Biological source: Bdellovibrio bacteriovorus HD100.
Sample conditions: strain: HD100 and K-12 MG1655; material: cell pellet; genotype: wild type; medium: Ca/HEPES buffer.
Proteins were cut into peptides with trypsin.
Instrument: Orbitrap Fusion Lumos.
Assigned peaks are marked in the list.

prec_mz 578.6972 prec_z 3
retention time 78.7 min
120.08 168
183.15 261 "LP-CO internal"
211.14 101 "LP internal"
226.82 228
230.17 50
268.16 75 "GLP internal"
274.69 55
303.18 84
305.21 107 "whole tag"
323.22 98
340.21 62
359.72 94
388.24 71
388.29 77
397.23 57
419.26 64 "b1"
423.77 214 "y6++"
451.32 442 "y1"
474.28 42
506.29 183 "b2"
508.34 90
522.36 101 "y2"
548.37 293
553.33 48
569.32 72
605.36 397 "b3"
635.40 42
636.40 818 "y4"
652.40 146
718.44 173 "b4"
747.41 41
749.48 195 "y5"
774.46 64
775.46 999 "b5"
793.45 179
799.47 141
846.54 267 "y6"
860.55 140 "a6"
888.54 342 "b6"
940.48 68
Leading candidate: [TMTpro]-NSVLGLPLGGAK[TMTpro] - 0.99
PTMs: a TMTpro tag on the N-terminus and a TMTpro tag on K12 | Precursor error: +0.1 ppm | Order not fixed by the main ion series: none